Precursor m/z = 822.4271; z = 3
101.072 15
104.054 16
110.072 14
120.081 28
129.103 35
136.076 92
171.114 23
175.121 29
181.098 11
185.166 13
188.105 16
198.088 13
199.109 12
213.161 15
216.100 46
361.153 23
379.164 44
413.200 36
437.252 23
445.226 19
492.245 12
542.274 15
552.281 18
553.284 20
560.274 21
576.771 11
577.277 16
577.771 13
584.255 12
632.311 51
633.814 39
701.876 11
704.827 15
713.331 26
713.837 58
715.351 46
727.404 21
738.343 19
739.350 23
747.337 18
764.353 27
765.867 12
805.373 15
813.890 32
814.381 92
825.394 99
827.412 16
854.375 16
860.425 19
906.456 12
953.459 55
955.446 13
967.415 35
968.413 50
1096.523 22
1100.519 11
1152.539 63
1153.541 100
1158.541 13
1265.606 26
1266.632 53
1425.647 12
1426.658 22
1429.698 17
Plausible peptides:
#1 VLQETGVVLTPGNGFGAPGEGYFR	good
Modifications: none
Chemical formula: C112H169N29O34
Theoretical neutral mass: 2464.2387 Da
Precursor error: +8.4 ppm
Share of listed intensity explained: 26%
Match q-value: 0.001
From protein: Aminotransferase (C3Y92_10570, A0A4V0YQV7)
Position in protein: 345-368
Neutral mass: 2464.259 Da
Annotation: 175.121 -> y1; 542.274 -> y4; 825.394 -> y7; 413.200 -> y7++; 953.459 -> y9; 1100.519 -> y10; 1425.647 -> y14; 713.331 -> y14++; 213.161 -> b2; 727.404 -> b7; 704.827 -> y14-NH3++; 185.166 -> a2; 101.072 -> imm Q; 120.081 -> imm F; 136.076 -> imm Y

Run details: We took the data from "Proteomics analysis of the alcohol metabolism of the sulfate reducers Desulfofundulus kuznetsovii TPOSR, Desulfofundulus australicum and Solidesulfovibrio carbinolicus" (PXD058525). Sample details: material: cells; genotype: wild type; treatment: electron donor: methanol; dose: 20 mM; medium: sulfate basal medium with cobalt and vitamin B12; time: mid-exponential phase. Digestion protease: trypsin. Setup: Orbitrap Exploris 480, HCD.